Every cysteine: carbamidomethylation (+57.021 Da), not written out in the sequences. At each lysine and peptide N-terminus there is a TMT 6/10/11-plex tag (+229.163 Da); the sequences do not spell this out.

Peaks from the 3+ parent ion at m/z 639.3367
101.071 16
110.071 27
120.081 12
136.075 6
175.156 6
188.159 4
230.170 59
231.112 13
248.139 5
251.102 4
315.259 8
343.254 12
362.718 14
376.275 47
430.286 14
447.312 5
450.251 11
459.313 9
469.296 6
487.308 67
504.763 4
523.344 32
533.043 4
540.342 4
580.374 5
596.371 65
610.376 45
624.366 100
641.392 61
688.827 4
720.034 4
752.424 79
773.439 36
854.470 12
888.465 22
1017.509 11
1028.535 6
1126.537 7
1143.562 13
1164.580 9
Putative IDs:
  LSGHQFEDYSFK: 99%
Modifications: only the fixed ones; Molecular formula: C83[13C]8H132N18[15N]2O25; Calculated monoisotopic mass: 1914.9882 Da; Mass error: +0.1 ppm; Explained intensity: 83%; Backbone bonds with an ion: 11 of 11
Ions assigned:
101.071 16 Q immonium
110.071 27 H immonium
120.081 12 F immonium
136.075 6 Y immonium
175.156 6 ?
188.159 4 ?
230.170 59 cleaved tag
231.112 13 ?
248.139 5 ?
251.102 4 internal-YS
315.259 8 a1
343.254 12 b1
362.718 14 ?
376.275 47 y1
430.286 14 b2
447.312 5 ?
450.251 11 b6^2
459.313 9 a3
469.296 6 b3-18
487.308 67 b3
504.763 4 ?
523.344 32 y2
533.043 4 ?
540.342 4 ?
580.374 5 ?
596.371 65 a4
610.376 45 y3
624.366 100 b4
641.392 61 ?
688.827 4 ?
720.034 4 ?
752.424 79 b5
773.439 36 y4
854.470 12 ?
888.465 22 y5
1017.509 11 y6
1028.535 6 b7
1126.537 7 b8-17
1143.562 13 b8
1164.580 9 y7

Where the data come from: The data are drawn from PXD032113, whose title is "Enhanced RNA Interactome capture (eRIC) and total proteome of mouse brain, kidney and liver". Taxonomy: Mus musculus. Conditions of this sample: strain: C57BL/6J; genotype: wild type. Digestion of the proteins employed trypsin. The mass spectrometer was Orbitrap Fusion Lumos.